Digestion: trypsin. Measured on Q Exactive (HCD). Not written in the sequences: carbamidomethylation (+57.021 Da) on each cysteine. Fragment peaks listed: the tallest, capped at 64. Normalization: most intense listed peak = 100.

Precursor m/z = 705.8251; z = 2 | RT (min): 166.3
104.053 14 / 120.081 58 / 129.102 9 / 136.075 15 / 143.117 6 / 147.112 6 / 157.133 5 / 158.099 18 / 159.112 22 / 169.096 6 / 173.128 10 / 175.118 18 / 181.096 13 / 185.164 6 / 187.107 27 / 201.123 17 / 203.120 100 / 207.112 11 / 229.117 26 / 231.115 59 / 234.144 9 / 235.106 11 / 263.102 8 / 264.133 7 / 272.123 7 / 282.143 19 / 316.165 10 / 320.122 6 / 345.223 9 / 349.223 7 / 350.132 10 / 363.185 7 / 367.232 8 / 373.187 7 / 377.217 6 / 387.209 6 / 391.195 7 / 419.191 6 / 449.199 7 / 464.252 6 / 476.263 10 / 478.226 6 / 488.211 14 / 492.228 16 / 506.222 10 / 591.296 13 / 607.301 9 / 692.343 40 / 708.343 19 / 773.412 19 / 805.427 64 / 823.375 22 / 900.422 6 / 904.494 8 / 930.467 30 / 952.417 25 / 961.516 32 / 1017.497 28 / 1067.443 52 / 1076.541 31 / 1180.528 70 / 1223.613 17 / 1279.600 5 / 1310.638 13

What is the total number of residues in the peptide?
Residue count: 12.

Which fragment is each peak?
- y1+ +R, 175.118
- y3+ +AV, 345.223
- y4+ +M, 476.263
- y5+ +M, 607.301
- y6+ +T, 708.343
- y7+ +D, 823.375
- y8+ +E, 952.417
- y9+ +D, 1067.443
- y10+ +L, 1180.528
- y11+ +V, 1279.600
- b2+ +MV, 231.115
- a2+, 203.120
- immonium M, 104.053

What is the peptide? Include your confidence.
MVLDEDTMMAVR
Conf.: high, 99%